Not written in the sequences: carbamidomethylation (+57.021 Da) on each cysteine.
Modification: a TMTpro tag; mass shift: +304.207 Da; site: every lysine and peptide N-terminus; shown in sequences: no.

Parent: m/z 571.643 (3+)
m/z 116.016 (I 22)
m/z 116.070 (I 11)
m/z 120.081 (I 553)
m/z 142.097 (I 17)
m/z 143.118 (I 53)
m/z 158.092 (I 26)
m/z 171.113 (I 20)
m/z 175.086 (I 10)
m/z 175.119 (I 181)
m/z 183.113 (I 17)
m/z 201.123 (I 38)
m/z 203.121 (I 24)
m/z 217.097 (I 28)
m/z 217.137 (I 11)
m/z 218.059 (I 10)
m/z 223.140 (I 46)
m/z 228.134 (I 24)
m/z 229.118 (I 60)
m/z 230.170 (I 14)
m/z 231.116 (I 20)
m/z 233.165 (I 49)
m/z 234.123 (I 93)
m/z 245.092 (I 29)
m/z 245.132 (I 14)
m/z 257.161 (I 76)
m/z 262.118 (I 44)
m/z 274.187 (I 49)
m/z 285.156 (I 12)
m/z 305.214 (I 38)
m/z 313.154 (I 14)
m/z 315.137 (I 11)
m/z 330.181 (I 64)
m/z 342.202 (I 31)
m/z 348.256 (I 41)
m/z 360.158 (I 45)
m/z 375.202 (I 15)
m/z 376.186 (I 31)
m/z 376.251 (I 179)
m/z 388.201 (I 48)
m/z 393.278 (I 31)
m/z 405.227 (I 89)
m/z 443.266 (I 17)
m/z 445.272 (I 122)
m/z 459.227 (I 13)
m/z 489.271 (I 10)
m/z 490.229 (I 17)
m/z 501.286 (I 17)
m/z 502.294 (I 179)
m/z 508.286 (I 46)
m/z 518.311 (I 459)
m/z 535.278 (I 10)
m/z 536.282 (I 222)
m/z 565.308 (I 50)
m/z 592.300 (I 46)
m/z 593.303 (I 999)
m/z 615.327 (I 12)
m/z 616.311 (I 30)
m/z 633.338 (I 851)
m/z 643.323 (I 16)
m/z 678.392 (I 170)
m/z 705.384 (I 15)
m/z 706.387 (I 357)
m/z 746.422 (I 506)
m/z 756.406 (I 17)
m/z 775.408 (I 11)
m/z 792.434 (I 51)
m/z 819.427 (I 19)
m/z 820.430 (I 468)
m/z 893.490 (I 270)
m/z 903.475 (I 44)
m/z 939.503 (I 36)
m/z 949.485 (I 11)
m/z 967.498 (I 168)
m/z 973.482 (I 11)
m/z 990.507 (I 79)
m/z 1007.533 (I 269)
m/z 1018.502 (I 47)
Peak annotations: {"120.081": "imm(F)", "143.118": "internal GL-CO", "158.092": "y1-NH3", "171.113": "internal GL", "175.119": "y1", "201.123": "internal ID-CO", "203.121": "internal MV-CO", "217.137": "internal LM-CO", "218.059": "internal CG", "228.134": "internal LN", "229.118": "internal ID", "231.116": "internal MV", "234.123": "internal NF-CO", "245.132": "internal LM", "257.161": "y2-NH3", "262.118": "internal NF", "274.187": "y2", "285.156": "internal GLN", "305.214": "cleaved tag", "342.202": "internal IDL", "348.256": "a1", "360.158": "internal DLM", "375.202": "internal LNF", "376.186": "internal FID", "376.251": "b1", "388.201": "y3-NH3", "405.227": "y3", "459.227": "internal DLMV", "489.271": "internal FIDL", "490.229": "internal NFID", "501.286": "y4-NH3", "508.286": "a2", "518.311": "y4", "536.282": "b2", "565.308": "a3", "593.303": "b3", "615.327": "y5-H2O", "616.311": "y5-NH3", "633.338": "y5", "678.392": "a4", "706.387": "b4", "746.422": "y6", "792.434": "a5", "820.430": "b5", "893.490": "y7", "939.503": "a6", "949.485": "b6-H2O", "967.498": "b6", "990.507": "y8-NH3", "1007.533": "y8"}
Suggested sequence: ACGLNFIDLMVR - high, 99%
PTMs: only the fixed ones
Elemental formula: C69[13C]7H126N18[15N]2O20S2
Calculated monoisotopic mass: 1711.9074 Da
Backbone bonds with an ion: 11 of 11
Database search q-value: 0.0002
Taxon: Rattus norvegicus

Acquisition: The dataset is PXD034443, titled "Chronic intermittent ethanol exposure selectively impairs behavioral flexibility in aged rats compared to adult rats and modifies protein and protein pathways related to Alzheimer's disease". The analysed material came from Rattus norvegicus. Sample conditions: material: hippocampus; time: aged (70 weeks old at start); tmt mix: ethanol gavage and water gavage rats; fraction: 16. Protease for the digest: trypsin. Acquisition was done on Q Exactive HF.